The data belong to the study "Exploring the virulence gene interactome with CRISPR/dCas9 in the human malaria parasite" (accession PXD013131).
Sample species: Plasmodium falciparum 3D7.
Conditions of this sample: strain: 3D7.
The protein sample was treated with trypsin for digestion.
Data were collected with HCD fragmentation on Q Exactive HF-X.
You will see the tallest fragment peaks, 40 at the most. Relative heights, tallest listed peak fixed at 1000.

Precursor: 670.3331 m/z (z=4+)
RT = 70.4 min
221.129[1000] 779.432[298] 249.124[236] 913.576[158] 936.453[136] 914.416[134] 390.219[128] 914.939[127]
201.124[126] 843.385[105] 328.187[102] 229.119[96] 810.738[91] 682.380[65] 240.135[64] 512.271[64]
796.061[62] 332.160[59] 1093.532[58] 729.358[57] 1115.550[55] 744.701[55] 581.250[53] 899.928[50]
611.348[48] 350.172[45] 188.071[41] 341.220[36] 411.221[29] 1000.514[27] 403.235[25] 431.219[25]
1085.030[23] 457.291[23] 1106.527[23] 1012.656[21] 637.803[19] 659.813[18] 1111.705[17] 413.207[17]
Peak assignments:
ion	m/z
a2+	221.13
y7+	779.43
b2+	249.12
y17++	936.45
y7++	390.22
int(TV)	201.12
b15++	843.39
int(EV)	229.12
y22+++	810.74
y6+	682.38
y4+	512.27
b3-H2O+	332.16
y20++	1115.55
b16++	899.93
b3+	350.17
y3+	411.22
Candidate: TFTVTEKPEVIDASELTPAVTTYK with a calcium ion in place of two protons (+37.947 Da) (unlocalised)
Estimated probability: 90%
Source protein: Immunoglobulin G-binding protein G (spg, P06654); Protein positions: 277-300; Organism: Streptococcus sp.; Observed mass: 2677.303 Da